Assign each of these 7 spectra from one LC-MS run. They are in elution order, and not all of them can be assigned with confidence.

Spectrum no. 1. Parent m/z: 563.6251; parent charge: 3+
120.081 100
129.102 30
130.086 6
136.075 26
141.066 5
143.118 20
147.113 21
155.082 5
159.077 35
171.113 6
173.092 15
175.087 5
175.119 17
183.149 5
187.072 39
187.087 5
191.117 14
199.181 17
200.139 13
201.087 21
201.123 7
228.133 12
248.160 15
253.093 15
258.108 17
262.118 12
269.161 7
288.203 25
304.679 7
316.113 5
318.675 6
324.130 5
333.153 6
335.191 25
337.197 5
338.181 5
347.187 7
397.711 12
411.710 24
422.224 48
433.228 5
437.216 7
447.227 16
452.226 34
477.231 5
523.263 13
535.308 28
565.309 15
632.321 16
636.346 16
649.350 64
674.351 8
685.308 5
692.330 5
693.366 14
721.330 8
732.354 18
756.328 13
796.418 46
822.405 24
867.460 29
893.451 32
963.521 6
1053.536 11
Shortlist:
1) KAHDIAGEAFNLSSTK - about even
2) KAHDLAGEAFNLSSTK - about even
Annotated peaks for the first candidate:
120.081 100 Imm-F
129.102 30 y1-H2O
130.086 6 y1-NH3
136.075 26 unassigned
141.066 5 unassigned
143.118 20 unassigned
147.113 21 y1
155.082 5 unassigned
159.077 35 internal GE-CO
171.113 6 unassigned
173.092 15 internal EA-CO
175.087 5 unassigned
175.119 17 unassigned
183.149 5 unassigned
187.072 39 internal GE
187.087 5 unassigned
191.117 14 unassigned
199.181 17 unassigned
200.139 13 b2
201.087 21 internal EA
201.123 7 internal LS
228.133 12 internal NL
248.160 15 y2
253.093 15 internal HD
258.108 17 internal AGE
262.118 12 internal FN
269.161 7 unassigned
288.203 25 unassigned
304.679 7 unassigned
316.113 5 unassigned
318.675 6 b6²⁺
324.130 5 internal AHD
333.153 6 internal AFN
335.191 25 y3
337.197 5 b3
338.181 5 b7-H2O²⁺
347.187 7 b7²⁺
397.711 12 unassigned
411.710 24 b8²⁺
422.224 48 y4
433.228 5 unassigned
437.216 7 internal AHDI
447.227 16 b9²⁺
452.226 34 b4
477.231 5 unassigned
523.263 13 unassigned
535.308 28 y5
565.309 15 b5
632.321 16 y6-NH3
636.346 16 b6
649.350 64 y6
674.351 8 unassigned
685.308 5 unassigned
692.330 5 unassigned
693.366 14 b7
721.330 8 unassigned
732.354 18 unassigned
756.328 13 unassigned
796.418 46 y7
822.405 24 b8
867.460 29 y8
893.451 32 b9
963.521 6 unassigned
1053.536 11 unassigned

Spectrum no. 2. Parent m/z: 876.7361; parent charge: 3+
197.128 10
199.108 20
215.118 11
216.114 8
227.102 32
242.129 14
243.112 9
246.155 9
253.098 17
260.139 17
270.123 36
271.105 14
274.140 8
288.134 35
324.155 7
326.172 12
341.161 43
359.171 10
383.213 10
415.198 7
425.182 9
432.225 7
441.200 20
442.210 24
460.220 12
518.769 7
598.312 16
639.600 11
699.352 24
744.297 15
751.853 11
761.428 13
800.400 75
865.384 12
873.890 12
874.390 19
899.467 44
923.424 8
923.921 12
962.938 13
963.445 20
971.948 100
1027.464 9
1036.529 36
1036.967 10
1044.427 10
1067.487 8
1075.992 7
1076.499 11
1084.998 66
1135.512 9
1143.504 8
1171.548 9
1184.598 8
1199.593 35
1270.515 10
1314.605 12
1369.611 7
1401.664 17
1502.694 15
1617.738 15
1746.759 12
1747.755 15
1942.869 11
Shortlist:
1) WTATPEPVEDTSDYHVTTSQHAR - almost certain
Mods: none | Elemental formula: C113H166N32O41 | Matched intensity: 83%
Annotated peaks:
197.128 10 internal PV
199.108 20 internal TP
215.118 11 unassigned
216.114 8 unassigned
227.102 32 internal PE
242.129 14 unassigned
243.112 9 unassigned
246.155 9 y2
253.098 17 unassigned
260.139 17 a2
270.123 36 b2-H2O
271.105 14 unassigned
274.140 8 internal TAT
288.134 35 b2
324.155 7 internal PEP
326.172 12 internal EPV
341.161 43 b3-H2O
359.171 10 b3
383.213 10 y3
415.198 7 unassigned
425.182 9 unassigned
432.225 7 a4
441.200 20 internal PVED
442.210 24 b4-H2O
460.220 12 b4
518.769 7 y9²⁺
598.312 16 y5
639.600 11 unassigned
699.352 24 y6
744.297 15 unassigned
751.853 11 y13²⁺
761.428 13 unassigned
800.400 75 y7
865.384 12 b15²⁺
873.890 12 y15²⁺
874.390 19 y15²⁺+i
899.467 44 y8
923.424 8 y16²⁺
923.921 12 y16²⁺+i
962.938 13 y17-H2O²⁺
963.445 20 y17-NH3²⁺
971.948 100 y17²⁺
1027.464 9 y18-H2O²⁺
1036.529 36 y9
1036.967 10 unassigned
1044.427 10 unassigned
1067.487 8 unassigned
1075.992 7 y19-H2O²⁺
1076.499 11 y19-NH3²⁺
1084.998 66 y19²⁺
1135.512 9 y20²⁺
1143.504 8 unassigned
1171.548 9 unassigned
1184.598 8 unassigned
1199.593 35 y10
1270.515 10 unassigned
1314.605 12 b12
1369.611 7 unassigned
1401.664 17 y12
1502.694 15 y13
1617.738 15 y14
1746.759 12 y15
1747.755 15 y15+i
1942.869 11 y17

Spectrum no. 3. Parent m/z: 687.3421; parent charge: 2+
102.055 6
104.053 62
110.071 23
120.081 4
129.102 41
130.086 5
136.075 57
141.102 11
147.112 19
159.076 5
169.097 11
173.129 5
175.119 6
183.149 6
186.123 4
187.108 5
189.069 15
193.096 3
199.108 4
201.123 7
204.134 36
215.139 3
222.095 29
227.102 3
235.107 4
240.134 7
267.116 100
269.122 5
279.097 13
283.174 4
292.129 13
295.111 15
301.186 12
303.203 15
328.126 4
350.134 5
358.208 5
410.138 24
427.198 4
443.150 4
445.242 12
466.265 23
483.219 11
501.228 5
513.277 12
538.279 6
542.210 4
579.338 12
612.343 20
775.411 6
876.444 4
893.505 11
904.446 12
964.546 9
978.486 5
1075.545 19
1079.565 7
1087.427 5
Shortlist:
1) MYDAGGTVIYVGK - almost certain
Mods: none | Elemental formula: C62H96N14O19S | Matched intensity: 59%
Annotated peaks:
102.055 6 unassigned
104.053 62 Imm-M
110.071 23 unassigned
120.081 4 unassigned
129.102 41 y1-H2O
130.086 5 y1-NH3
136.075 57 Imm-Y
141.102 11 unassigned
147.112 19 y1
159.076 5 internal GT
169.097 11 unassigned
173.129 5 internal TV-CO
175.119 6 unassigned
183.149 6 unassigned
186.123 4 y2-H2O
187.108 5 y2-NH3
189.069 15 unassigned
193.096 3 unassigned
199.108 4 unassigned
201.123 7 internal TV
204.134 36 y2
215.139 3 unassigned
222.095 29 unassigned
227.102 3 unassigned
235.107 4 unassigned
240.134 7 unassigned
267.116 100 a2
269.122 5 unassigned
279.097 13 internal YD
283.174 4 unassigned
292.129 13 unassigned
295.111 15 b2
301.186 12 unassigned
303.203 15 y3
328.126 4 unassigned
350.134 5 internal YDA
358.208 5 unassigned
410.138 24 b3
427.198 4 unassigned
443.150 4 unassigned
445.242 12 unassigned
466.265 23 y4
483.219 11 unassigned
501.228 5 unassigned
513.277 12 unassigned
538.279 6 unassigned
542.210 4 unassigned
579.338 12 unassigned
612.343 20 unassigned
775.411 6 unassigned
876.444 4 unassigned
893.505 11 y9
904.446 12 unassigned
964.546 9 y10
978.486 5 unassigned
1075.545 19 unassigned
1079.565 7 y11
1087.427 5 unassigned

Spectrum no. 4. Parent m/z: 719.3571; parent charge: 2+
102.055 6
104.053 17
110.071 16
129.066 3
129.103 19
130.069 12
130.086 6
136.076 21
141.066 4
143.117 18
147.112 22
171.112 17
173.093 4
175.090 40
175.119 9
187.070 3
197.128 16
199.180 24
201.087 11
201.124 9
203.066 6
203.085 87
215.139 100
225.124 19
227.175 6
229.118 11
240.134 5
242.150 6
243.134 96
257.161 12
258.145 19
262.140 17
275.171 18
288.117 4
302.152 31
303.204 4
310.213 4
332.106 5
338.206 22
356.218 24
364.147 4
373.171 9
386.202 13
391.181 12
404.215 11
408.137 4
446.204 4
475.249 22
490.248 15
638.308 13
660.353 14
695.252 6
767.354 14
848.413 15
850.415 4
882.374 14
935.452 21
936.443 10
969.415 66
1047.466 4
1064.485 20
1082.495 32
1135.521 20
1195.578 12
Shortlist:
1) ELLLSDEYAEQK - almost certain
Mods: none | Elemental formula: C63H100N14O24 | Matched intensity: 60%
Annotated peaks:
102.055 6 a1
104.053 17 unassigned
110.071 16 unassigned
129.066 3 unassigned
129.103 19 y1-H2O
130.069 12 unassigned
130.086 6 y1-NH3
136.076 21 Imm-Y
141.066 4 unassigned
143.117 18 unassigned
147.112 22 y1
171.112 17 unassigned
173.093 4 internal AE-CO
175.090 40 unassigned
175.119 9 unassigned
187.070 3 unassigned
197.128 16 unassigned
199.180 24 internal LL-CO
201.087 11 internal AE
201.124 9 internal LS
203.066 6 internal SD
203.085 87 unassigned
215.139 100 a2
225.124 19 b2-H2O
227.175 6 internal LL
229.118 11 unassigned
240.134 5 unassigned
242.150 6 unassigned
243.134 96 b2
257.161 12 y2-H2O
258.145 19 y2-NH3
262.140 17 unassigned
275.171 18 y2
288.117 4 unassigned
302.152 31 unassigned
303.204 4 unassigned
310.213 4 unassigned
332.106 5 internal SDE
338.206 22 b3-H2O
356.218 24 b3
364.147 4 internal EYA
373.171 9 unassigned
386.202 13 y3-H2O
391.181 12 unassigned
404.215 11 y3
408.137 4 internal DEY
446.204 4 unassigned
475.249 22 y4
490.248 15 unassigned
638.308 13 y5
660.353 14 unassigned
695.252 6 unassigned
767.354 14 y6
848.413 15 unassigned
850.415 4 unassigned
882.374 14 y7
935.452 21 unassigned
936.443 10 unassigned
969.415 66 y8
1047.466 4 unassigned
1064.485 20 y9-H2O
1082.495 32 y9
1135.521 20 unassigned
1195.578 12 y10
Likely interfering peptide: MAVAESGMGIVEDK, 2+, precursor 718.84. Ions: 203.085 = b2 | 262.140 = y2 | 302.152 = b3 | 391.181 = y3 | 490.248 = y4 | 660.353 = y6 | 848.413 = y8 | 935.452 = y9 | 1135.521 = y11

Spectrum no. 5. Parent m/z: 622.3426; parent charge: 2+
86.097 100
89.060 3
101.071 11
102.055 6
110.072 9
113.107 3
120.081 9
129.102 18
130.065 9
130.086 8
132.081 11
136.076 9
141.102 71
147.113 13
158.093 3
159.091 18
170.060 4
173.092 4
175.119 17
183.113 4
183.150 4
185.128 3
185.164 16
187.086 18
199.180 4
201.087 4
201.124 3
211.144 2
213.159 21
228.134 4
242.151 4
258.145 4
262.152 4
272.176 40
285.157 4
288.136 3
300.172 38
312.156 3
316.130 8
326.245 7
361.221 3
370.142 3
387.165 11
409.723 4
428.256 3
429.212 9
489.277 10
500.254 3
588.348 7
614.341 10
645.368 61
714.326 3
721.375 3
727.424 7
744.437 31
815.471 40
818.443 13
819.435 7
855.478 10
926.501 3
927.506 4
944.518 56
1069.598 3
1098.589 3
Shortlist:
1) LWEAVGVQVSR - almost certain
Mods: none | Elemental formula: C56H90N16O16 | Matched intensity: 60%
Annotated peaks:
86.097 100 Imm-L/I
89.060 3 unassigned
101.071 11 Imm-Q
102.055 6 Imm-E
110.072 9 unassigned
113.107 3 unassigned
120.081 9 unassigned
129.102 18 unassigned
130.065 9 unassigned
130.086 8 unassigned
132.081 11 unassigned
136.076 9 unassigned
141.102 71 unassigned
147.113 13 unassigned
158.093 3 y1-NH3
159.091 18 Imm-W
170.060 4 unassigned
173.092 4 internal EA-CO
175.119 17 y1
183.113 4 unassigned
183.150 4 unassigned
185.128 3 unassigned
185.164 16 unassigned
187.086 18 unassigned
199.180 4 unassigned
201.087 4 internal EA
201.124 3 unassigned
211.144 2 unassigned
213.159 21 unassigned
228.134 4 internal VQ
242.151 4 unassigned
258.145 4 unassigned
262.152 4 y2
272.176 40 a2
285.157 4 internal GVQ
288.136 3 internal WE-CO
300.172 38 b2
312.156 3 unassigned
316.130 8 internal WE
326.245 7 unassigned
361.221 3 y3
370.142 3 unassigned
387.165 11 internal WEA
409.723 4 unassigned
428.256 3 unassigned
429.212 9 b3
489.277 10 y4
500.254 3 b4
588.348 7 y5
614.341 10 unassigned
645.368 61 y6
714.326 3 unassigned
721.375 3 unassigned
727.424 7 unassigned
744.437 31 y7
815.471 40 y8
818.443 13 unassigned
819.435 7 unassigned
855.478 10 unassigned
926.501 3 y9-H2O
927.506 4 y9-NH3
944.518 56 y9
1069.598 3 unassigned
1098.589 3 unassigned

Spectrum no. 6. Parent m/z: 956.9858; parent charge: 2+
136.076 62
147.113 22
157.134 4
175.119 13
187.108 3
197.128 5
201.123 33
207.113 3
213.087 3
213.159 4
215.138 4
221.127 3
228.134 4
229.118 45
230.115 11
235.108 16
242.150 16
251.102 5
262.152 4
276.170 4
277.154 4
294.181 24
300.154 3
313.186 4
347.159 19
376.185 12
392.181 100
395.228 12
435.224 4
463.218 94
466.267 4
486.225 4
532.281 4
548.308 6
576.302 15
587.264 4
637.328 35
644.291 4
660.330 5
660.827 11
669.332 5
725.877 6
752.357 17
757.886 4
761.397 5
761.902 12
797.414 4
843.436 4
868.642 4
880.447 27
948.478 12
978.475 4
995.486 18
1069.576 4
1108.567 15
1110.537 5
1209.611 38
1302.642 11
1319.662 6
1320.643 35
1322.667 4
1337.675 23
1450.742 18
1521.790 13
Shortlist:
1) DLYAIQTLDKDGNATFK - almost certain
Mods: none | Elemental formula: C85H133N21O29 | Matched intensity: 84%
Annotated peaks:
136.076 62 Imm-Y
147.113 22 y1
157.134 4 unassigned
175.119 13 unassigned
187.108 3 unassigned
197.128 5 internal TL-H2O
201.123 33 a2
207.113 3 internal YA-CO
213.087 3 unassigned
213.159 4 unassigned
215.138 4 internal TL
221.127 3 unassigned
228.134 4 unassigned
229.118 45 b2
230.115 11 internal QT
235.108 16 internal YA
242.150 16 internal IQ
251.102 5 unassigned
262.152 4 unassigned
276.170 4 y2-H2O
277.154 4 y2-NH3
294.181 24 y2
300.154 3 unassigned
313.186 4 internal AIQ
347.159 19 unassigned
376.185 12 unassigned
392.181 100 b3
395.228 12 y3
435.224 4 a4
463.218 94 b4
466.267 4 y4
486.225 4 unassigned
532.281 4 unassigned
548.308 6 a5
576.302 15 b5
587.264 4 unassigned
637.328 35 y6
644.291 4 unassigned
660.330 5 y12-H2O²⁺
660.827 11 y12-NH3²⁺
669.332 5 y12²⁺
725.877 6 y13²⁺
752.357 17 y7
757.886 4 unassigned
761.397 5 y14²⁺
761.902 12 unassigned
797.414 4 unassigned
843.436 4 unassigned
868.642 4 unassigned
880.447 27 y8
948.478 12 p-NH3²⁺
978.475 4 unassigned
995.486 18 y9
1069.576 4 unassigned
1108.567 15 y10
1110.537 5 unassigned
1209.611 38 y11
1302.642 11 unassigned
1319.662 6 y12-H2O
1320.643 35 y12-NH3
1322.667 4 unassigned
1337.675 23 y12
1450.742 18 y13
1521.790 13 y14

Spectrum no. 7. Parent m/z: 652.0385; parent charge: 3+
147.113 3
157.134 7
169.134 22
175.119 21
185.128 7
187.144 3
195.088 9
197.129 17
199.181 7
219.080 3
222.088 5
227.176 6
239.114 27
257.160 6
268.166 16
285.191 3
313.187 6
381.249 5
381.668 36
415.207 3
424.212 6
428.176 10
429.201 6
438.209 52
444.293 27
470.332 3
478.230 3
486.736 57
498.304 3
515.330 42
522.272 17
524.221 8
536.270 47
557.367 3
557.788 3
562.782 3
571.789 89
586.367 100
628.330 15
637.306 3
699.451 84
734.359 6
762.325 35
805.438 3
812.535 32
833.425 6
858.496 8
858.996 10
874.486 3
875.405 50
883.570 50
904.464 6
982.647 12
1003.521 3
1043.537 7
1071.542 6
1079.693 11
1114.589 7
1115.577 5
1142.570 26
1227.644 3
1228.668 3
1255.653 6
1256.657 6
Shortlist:
1) THHRDDLPVAILAAGLVR - almost certain
Mods: none | Elemental formula: C86H144N28O24 | Matched intensity: 89%
Annotated peaks:
147.113 3 unassigned
157.134 7 internal AI-CO
169.134 22 internal PV-CO
175.119 21 y1
185.128 7 internal AI
187.144 3 unassigned
195.088 9 unassigned
197.129 17 internal PV
199.181 7 internal IL-CO
219.080 3 unassigned
222.088 5 unassigned
227.176 6 internal IL
239.114 27 b2
257.160 6 y2-NH3
268.166 16 internal PVA
285.191 3 unassigned
313.187 6 internal LAAG
381.249 5 internal LPVA
381.668 36 b6²⁺
415.207 3 unassigned
424.212 6 unassigned
428.176 10 unassigned
429.201 6 b7-H2O²⁺
438.209 52 b7²⁺
444.293 27 y4
470.332 3 unassigned
478.230 3 unassigned
486.736 57 b8²⁺
498.304 3 y5-NH3
515.330 42 y5
522.272 17 unassigned
524.221 8 internal HRDD
536.270 47 b9²⁺
557.367 3 unassigned
557.788 3 unassigned
562.782 3 b10-H2O²⁺
571.789 89 b10²⁺
586.367 100 y6
628.330 15 b11²⁺
637.306 3 unassigned
699.451 84 y7
734.359 6 unassigned
762.325 35 b6
805.438 3 unassigned
812.535 32 y8
833.425 6 unassigned
858.496 8 y16²⁺
858.996 10 y16²⁺+i
874.486 3 unassigned
875.405 50 b7
883.570 50 y9
904.464 6 unassigned
982.647 12 y10
1003.521 3 unassigned
1043.537 7 a9
1071.542 6 b9
1079.693 11 y11
1114.589 7 unassigned
1115.577 5 unassigned
1142.570 26 b10
1227.644 3 unassigned
1228.668 3 unassigned
1255.653 6 b11
1256.657 6 b11+i

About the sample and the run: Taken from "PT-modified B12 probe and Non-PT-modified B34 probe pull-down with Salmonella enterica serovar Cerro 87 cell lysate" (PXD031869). Sample species: Salmonella enterica subsp. enterica serovar Cerro. Pull-down of proteins from Salmonella enterica serovar Cerro 87 lysate using biotinylated DNA probes with or without phosphorothioate (PT) modification. The design compares proteins bound to the PT-modified probe (B12) with those bound to the non-PT probe (B34), which has the same sequence. Streptavidin bead pull-down with biotinylated DNA probes, SDS-PAGE, in-gel trypsin digestion, Strata X desalting, nano-LC C18 (44 min gradient), Q Exactive HCD MS/MS, Mascot search. Sample conditions: strain: Cerro 87; material: cell lysate pull-down; medium: LB; treatment: PT-modified DNA probe B12 pull-down. Protease for the digest: trypsin. Recorded on Q Exactive.